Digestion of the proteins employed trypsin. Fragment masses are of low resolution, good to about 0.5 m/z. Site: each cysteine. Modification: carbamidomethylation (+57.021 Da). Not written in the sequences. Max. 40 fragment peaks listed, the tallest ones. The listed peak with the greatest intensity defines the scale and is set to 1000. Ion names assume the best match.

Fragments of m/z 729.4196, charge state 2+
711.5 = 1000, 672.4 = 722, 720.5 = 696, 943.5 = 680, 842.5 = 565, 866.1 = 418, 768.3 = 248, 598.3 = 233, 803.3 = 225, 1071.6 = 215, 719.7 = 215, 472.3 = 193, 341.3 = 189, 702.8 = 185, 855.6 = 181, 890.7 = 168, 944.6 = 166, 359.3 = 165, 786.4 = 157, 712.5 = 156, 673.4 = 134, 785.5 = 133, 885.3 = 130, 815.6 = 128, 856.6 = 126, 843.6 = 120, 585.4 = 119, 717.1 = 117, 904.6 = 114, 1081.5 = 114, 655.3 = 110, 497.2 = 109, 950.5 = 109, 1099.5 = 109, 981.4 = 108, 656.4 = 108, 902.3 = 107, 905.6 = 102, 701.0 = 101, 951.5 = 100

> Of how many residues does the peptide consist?
Number of residues: 14.

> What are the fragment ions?
y3 = 359.3; y4 = 472.3; y5 = 585.4; y6 = 672.4; y7 = 785.5; y8 = 842.5; y9 = 943.5; y10 = 1071.6; b8 = 786.4; b11 = 1099.5; y3-H2O = 341.3; b5-H2O = 497.2; b6-H2O = 598.3; b7-H2O = 655.3; parent-H2O++ = 720.5; y6 M+1 = 673.4; y8 M+1 = 843.6; y9 M+1 = 944.6

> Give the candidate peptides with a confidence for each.
EGSLQTGISILALR
Certainty: 99%
Lower-ranked matches: nothing close

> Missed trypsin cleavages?
No.

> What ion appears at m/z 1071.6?
Peak m/z 1071.6 -> y10: the last 10 residues (QTGISILALR), charge 1+.

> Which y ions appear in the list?
y3, y4, y5, y6, y7, y8, y9 and y10.

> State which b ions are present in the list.
b8 and b11.